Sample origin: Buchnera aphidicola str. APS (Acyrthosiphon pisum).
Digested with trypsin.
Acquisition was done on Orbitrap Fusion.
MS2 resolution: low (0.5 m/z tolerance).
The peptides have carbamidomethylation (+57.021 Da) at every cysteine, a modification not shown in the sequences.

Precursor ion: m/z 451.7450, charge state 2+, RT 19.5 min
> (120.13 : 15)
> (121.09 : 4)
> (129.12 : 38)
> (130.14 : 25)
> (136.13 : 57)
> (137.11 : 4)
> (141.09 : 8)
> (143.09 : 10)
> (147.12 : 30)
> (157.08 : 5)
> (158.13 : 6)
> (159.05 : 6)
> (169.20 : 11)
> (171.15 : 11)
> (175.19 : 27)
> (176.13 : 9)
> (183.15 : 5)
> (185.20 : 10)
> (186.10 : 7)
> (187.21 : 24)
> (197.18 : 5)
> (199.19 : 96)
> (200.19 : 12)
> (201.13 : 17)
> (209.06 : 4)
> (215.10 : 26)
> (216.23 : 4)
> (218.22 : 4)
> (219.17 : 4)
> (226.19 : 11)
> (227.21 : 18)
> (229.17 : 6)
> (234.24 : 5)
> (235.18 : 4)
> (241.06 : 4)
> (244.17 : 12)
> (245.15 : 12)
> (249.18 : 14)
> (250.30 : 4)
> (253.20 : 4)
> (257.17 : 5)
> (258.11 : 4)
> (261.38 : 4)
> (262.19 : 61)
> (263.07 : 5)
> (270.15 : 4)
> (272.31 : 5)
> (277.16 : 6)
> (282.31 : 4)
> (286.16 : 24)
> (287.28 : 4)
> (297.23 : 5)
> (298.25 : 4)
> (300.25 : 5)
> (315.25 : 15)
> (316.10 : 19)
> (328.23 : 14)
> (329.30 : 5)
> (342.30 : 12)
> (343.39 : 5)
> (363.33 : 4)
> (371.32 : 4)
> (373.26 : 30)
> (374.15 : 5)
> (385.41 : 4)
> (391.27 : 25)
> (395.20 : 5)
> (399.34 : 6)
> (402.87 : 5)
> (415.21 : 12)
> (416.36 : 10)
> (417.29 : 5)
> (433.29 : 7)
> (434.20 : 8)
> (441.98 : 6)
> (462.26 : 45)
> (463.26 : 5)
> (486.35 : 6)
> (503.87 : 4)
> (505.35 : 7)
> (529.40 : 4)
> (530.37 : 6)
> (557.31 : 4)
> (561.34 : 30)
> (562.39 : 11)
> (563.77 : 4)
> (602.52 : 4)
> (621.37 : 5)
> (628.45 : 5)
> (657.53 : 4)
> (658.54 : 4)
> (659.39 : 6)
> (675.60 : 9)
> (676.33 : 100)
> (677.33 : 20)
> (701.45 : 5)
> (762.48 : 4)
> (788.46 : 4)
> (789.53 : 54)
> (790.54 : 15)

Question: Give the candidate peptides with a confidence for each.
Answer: ILDVAEDK - high, 99%

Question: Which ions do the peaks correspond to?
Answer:
147.12	y1
262.19	y2
391.27	y3
462.26	y4
561.34	y5
676.33	y6
789.53	y7
227.21	b2
342.30	b3
129.12	y1-H2O
244.17	y2-H2O
199.19	a2
463.26	y4 iso1
562.39	y5 iso1
677.33	y6 iso1
790.54	y7 iso1

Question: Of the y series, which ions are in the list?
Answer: y1, y2, y3, y4, y5, y6 and y7.

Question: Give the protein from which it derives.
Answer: 6-phosphogluconate dehydrogenase, decarboxylating (gnd, P57208), residues 252 to 259.

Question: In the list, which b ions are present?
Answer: b2 and b3.